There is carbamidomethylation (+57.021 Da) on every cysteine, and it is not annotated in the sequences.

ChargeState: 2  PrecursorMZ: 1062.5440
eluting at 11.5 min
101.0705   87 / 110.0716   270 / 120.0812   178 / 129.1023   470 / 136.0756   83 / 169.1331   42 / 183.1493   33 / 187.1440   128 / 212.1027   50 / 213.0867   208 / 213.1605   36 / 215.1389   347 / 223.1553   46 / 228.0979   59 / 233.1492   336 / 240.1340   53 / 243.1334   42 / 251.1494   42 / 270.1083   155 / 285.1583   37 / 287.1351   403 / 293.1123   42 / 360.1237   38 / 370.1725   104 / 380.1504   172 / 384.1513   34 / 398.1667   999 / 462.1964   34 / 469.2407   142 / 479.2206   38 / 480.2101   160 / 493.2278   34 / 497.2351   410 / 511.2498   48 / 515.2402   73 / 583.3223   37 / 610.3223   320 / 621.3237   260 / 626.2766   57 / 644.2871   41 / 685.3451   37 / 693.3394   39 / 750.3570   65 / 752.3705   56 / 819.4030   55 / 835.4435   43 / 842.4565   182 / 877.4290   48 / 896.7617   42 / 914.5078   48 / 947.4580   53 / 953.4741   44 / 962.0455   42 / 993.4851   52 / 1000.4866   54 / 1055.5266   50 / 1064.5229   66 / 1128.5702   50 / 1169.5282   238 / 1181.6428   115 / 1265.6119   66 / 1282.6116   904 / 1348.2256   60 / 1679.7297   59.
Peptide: ASSSSLEKSYELPDGQVITI
How sure: weak, 60%
Other candidates: another sequence or form, weak, 40%
Precursor neutral mass: 2123.073 Da
Matched peaks: 101.0705 imm Q | 136.0756 imm Y | 215.1389 y2-H2O+ | 228.0979 b3-H2O+ | 233.1492 y2+ | 270.1083 internal PDG | 398.1667 internal PDGQ | 493.2278 internal SYEL | 497.2351 internal PDGQV | 515.2402 b6-H2O+ | 644.2871 b7-H2O+ | 842.4565 y8+ | 877.4290 b9+ | 1169.5282 b11+ | 1282.6116 b12+

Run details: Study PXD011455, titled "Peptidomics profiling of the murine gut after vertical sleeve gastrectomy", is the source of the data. The sample is from Mus musculus. The study asks whether raised plasma GLP-1 and PYY after bariatric surgery come from changes in gut hormone production. Peptides were profiled in stomach, intestinal regions and pancreas of mice after vertical sleeve gastrectomy or sham surgery. Conditions of this sample: extract: 80% acetonitrile supernatant, HLB solid phase extraction, reduced and alkylated peptides. Prep note: protease digestion skipped. These spectra were measured on Q Exactive.